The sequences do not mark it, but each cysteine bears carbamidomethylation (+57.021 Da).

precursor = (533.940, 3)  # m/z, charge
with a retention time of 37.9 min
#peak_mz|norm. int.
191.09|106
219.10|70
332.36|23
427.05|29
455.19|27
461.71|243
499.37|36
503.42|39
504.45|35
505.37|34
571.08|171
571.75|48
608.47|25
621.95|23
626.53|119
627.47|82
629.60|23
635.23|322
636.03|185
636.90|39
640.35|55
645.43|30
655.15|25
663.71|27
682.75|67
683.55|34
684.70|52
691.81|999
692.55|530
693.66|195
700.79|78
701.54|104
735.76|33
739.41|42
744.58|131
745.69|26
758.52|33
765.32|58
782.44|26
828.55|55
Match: AFIQTMGISSSSDKK - probable, 90%
Theoretical neutral mass: 1598.7974 Da
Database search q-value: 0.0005
Observed mass: 1598.798 Da
Order not shown by the fragments: A1-F2, T5-M6, G7-K15
Peak identities: 191.09 a2 | 219.10 b2 | 332.36 b3 | 461.71 y13+++ | 571.08 y11++ | 635.23 y12++ | 691.81 y13++ | 692.55 b6 | 693.66 b6 13C

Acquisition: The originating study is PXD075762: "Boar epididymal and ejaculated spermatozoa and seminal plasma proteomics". Species sampled: Sus scrofa domesticus. Sample details: strain: Pietrain; material: ejaculated spermatozoa; health: mature fertile; fraction: gel band 3; extract: SDS extraction, SDS-PAGE in-gel tryptic digest. Peptides were produced with trypsin as the protease. Measured on LTQ Orbitrap Velos (CID). Fragments were measured at unit resolution, so match them within 0.5 m/z.